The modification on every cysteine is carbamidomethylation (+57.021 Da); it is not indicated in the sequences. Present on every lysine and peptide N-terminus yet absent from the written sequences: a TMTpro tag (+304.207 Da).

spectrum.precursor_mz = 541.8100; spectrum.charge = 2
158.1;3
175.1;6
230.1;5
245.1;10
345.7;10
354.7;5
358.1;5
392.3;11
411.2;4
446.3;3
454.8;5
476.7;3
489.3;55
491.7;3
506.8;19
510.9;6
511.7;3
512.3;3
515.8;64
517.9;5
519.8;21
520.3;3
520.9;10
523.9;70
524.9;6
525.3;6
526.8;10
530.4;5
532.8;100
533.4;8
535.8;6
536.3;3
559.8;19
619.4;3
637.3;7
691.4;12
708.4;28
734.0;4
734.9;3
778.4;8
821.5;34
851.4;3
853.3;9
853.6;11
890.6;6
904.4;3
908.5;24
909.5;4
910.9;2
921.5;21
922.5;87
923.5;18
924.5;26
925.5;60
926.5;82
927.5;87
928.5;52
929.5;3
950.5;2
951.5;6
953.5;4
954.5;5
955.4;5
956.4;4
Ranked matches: {"SGSTALSR": "very strong"}
Modified residues: only the fixed ones | Chemical formula: C38[13C]7H80N12[15N]2O16 | Calculated monoisotopic mass: 1081.6052 Da | Mass error: +0.2 ppm | Bond coverage: 6 of 7 | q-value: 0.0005 | Protein match: Sulfotransferase (KY5_0676, A0A291Q2K0) | Position in protein: 13-20 | Measured neutral mass: 1081.605 Da
Fragment ions: y1 = 175.1, y4 = 446.3, y7 = 691.4, b1 = 392.3, b3 = 536.3, b4 = 637.3, b5 = 708.4, b6 = 821.5, b7 = 908.5, y1-NH3 = 158.1, y2-NH3 = 245.1, y3-NH3 = 358.1, b4-H2O = 619.4, b7-H2O = 890.6, precursor-H2O++ = 532.8, b7 isotope = 909.5

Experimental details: This sample is of Streptomyces formicae origin. Enzyme used for proteolysis: trypsin. Tandem mass spectra were obtained on Orbitrap Eclipse by means of CID fragmentation. Fragments were measured at unit resolution, so match them within 0.5 m/z.